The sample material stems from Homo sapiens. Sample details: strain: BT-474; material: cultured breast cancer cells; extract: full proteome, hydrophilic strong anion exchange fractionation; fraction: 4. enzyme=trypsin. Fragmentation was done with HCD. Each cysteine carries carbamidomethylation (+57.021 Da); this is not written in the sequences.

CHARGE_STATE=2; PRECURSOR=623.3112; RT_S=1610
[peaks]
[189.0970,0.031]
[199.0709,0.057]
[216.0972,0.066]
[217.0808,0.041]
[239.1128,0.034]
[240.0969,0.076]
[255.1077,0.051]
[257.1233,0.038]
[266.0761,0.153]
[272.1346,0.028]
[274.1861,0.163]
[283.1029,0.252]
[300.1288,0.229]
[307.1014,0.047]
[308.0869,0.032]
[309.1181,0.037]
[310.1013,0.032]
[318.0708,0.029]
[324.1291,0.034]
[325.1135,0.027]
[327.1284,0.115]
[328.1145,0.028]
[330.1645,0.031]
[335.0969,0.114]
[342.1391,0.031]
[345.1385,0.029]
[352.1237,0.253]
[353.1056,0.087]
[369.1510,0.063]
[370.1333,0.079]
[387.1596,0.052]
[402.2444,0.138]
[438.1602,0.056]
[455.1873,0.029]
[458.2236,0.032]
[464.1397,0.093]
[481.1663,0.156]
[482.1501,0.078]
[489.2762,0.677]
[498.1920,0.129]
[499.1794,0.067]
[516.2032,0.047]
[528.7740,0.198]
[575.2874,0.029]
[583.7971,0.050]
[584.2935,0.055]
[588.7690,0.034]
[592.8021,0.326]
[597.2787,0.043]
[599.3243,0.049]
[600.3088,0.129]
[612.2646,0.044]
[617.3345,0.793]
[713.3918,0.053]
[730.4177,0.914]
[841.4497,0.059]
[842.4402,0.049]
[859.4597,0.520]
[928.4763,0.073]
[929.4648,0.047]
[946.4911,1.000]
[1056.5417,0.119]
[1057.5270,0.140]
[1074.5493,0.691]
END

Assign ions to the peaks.
274.1861 [y2 +VR]; 402.2444 [y3 +Q]; 489.2762 [y4 +S]; 617.3345 [y5 +Q]; 730.4177 [y6 +L]; 859.4597 [y7 +E]; 946.4911 [y8 +S]; 1074.5493 [y9 +Q]; 300.1288 [b2 +[Carbamyl]-QQ]; 387.1596 [b3 +S]; 516.2032 [b4 +E]; 599.3243 [y5-18]; 600.3088 [y5-17]; 713.3918 [y6-17]; 841.4497 [y7-18]; 842.4402 [y7-17]; 928.4763 [y8-18]; 929.4648 [y8-17]; 1056.5417 [y9-18]; 1057.5270 [y9-17]; 528.7740 [y9-18^2+]; 283.1029 [b2-17]; 369.1510 [b3-18]; 370.1333 [b3-17]; 498.1920 [b4-18]; 499.1794 [b4-17]; 612.2646 [b5-17]; 272.1346 [a2]; 199.0709 [internal SE-18]; 216.0972 [internal QS]; 217.0808 [internal SE]; 327.1284 [internal QSE-18]; 330.1645 [internal SEL]; 345.1385 [internal QSE]; 458.2236 [internal QSEL]

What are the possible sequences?
[Carbamyl]-QQSELQSQVR
Posterior probability: 0.99

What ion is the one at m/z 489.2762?
m/z 489.2762 is assigned as y4, that is, the last 4 residues (SQVR), charge 1+.